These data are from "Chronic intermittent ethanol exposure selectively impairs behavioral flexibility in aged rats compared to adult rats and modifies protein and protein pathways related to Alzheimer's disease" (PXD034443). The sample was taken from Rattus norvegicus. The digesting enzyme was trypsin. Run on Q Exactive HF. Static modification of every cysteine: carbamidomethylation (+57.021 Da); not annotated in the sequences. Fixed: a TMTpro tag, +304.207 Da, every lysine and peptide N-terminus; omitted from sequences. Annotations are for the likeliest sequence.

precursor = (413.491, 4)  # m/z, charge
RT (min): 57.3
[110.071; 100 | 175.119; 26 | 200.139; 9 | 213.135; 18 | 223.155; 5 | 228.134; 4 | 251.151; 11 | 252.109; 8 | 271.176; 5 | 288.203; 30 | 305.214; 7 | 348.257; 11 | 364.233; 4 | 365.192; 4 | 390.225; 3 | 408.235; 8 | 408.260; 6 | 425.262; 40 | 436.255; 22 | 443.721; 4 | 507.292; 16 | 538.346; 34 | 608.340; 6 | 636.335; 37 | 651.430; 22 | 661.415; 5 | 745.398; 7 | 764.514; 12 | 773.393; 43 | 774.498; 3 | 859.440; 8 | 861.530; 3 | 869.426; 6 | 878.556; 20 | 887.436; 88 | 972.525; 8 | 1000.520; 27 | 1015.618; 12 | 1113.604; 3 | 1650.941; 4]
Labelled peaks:
  110.071 immonium H
  175.119 y1
  200.139 int(NL-CO)
  213.135 y3²⁺
  223.155 int(LH-CO)
  228.134 int(NL)
  251.151 int(LH)
  252.109 int(HN)
  271.176 y2-NH3
  288.203 y2
  305.214 intact tag
  364.233 int(LLH)
  365.192 int(HNL)
  408.235 y3-NH3
  408.260 a1
  425.262 y3
  436.255 b1
  507.292 b2
  538.346 y4
  636.335 b3
  651.430 y5
  745.398 a4
  764.514 y6
  773.393 b4
  859.440 a5
  861.530 y7-NH3
  869.426 b5-H2O
  878.556 y7
  887.436 b5
  972.525 a6
  1000.520 b6
  1015.618 y8
  1113.604 b7
  1650.941 precursor
Best match: MAEHNLLLHLR [99%]
Monoisotopic mass: 1649.9360 Da
Bond coverage: 10 of 10
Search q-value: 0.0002
Source protein: Endoribonuclease LACTB2 (Lactb2, Q561R9)
Organism: Rattus norvegicus